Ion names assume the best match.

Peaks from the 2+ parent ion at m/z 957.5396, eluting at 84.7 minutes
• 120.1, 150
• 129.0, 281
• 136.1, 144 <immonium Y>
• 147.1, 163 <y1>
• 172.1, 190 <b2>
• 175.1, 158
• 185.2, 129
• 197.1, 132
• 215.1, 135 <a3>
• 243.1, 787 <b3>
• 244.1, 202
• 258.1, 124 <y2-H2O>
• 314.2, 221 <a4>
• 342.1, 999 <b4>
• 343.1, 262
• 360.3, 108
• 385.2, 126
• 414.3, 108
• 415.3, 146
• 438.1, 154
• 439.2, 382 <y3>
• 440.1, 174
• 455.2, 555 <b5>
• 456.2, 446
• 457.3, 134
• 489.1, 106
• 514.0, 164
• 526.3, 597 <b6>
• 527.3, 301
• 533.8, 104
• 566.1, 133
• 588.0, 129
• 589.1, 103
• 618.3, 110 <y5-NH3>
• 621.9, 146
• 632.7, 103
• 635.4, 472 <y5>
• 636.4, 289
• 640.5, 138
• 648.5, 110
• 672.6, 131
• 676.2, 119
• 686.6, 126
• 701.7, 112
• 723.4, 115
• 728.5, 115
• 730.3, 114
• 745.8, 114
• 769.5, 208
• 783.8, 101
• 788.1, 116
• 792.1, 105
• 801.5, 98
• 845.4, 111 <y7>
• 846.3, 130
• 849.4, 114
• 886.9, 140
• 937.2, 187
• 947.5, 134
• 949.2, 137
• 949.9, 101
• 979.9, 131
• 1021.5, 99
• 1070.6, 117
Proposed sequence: (+43.01)-GAAVIALSGGKTPIPVYEK
Confidence: high, 90%
Formula: C87H144N22O26
Calculated mass: 1913.0622 Da
Precursor mass error: +1.3 ppm
Share of listed intensity explained: 40%
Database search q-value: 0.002
Protein: 6-phosphogluconolactonase (pgl, A0ABU5LP17)
Precursor neutral mass: 1913.065 Da
Order taken from the database: G1-A2, L7-T12, P13-I14, P15-V16, Y17-E18

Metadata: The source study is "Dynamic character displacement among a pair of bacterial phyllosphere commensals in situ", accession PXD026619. The study covers Rhizobium sp. Leaf68 and Sphingomonas sp. Leaf257. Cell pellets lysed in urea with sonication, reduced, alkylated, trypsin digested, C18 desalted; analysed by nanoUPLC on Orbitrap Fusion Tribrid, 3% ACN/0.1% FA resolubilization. Digestion: trypsin. Acquisition details: instrument Orbitrap Fusion, fragmentation HCD. Expect fragment mass errors of up to 0.5 m/z.